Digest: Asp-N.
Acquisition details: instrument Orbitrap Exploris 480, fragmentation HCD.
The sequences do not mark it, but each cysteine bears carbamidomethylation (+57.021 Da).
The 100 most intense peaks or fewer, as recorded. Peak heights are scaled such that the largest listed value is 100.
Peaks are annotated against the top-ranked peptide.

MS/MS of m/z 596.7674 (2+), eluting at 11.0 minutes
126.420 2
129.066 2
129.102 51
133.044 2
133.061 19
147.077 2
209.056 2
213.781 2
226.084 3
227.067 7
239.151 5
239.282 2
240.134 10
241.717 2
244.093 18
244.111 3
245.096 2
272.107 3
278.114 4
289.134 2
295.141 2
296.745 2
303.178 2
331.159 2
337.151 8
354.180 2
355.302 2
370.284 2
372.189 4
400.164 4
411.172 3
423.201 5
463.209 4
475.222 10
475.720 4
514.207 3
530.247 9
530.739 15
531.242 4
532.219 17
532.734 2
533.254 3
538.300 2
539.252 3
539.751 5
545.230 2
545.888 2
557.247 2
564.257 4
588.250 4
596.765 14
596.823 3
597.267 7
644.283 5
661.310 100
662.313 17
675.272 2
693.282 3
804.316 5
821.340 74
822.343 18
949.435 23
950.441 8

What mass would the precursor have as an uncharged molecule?
1191.520 Da, obtained as 2 × (m/z − 1.00728).

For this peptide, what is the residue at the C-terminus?
Glutamine, i.e. Q.

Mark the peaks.
147.08 y1 +Q, 303.18 y2 +R, 463.21 y3 +C, 564.26 y4 +T, 661.31 y5 +P, 331.16 y5 2+, 821.34 y6 +C, 411.17 y6 2+, 949.44 y7 +K, 475.22 y7 2+, 539.25 y8 2+ +Q, 244.09 b2 +DQ, 372.19 b3 +K, 532.22 b4 +C, 129.07 y1-H2O, 644.28 y5-NH3, 804.32 y6-NH3, 530.25 y8-H2O 2+, 530.74 y8-NH3 2+, 226.08 b2-H2O, 227.07 b2-NH3, 354.18 b3-H2O, 514.21 b4-H2O, 588.25 p-NH3 2+, 596.77 p 2+, 289.13 int(KC), 133.04 Imm-C(cam), 245.10 b2 M+1, 475.72 y7 2+ M+1, 531.24 y8-NH3 2+ M+1, 597.27 p 2+ M+1, 662.31 y5 M+1, 822.34 y6 M+1, 950.44 y7 M+1

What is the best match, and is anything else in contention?
DQKCPTCRQ 90%

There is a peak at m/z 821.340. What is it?
That's y6 at m/z 821.340, in other words the last 6 residues (CPTCRQ), charge 1+.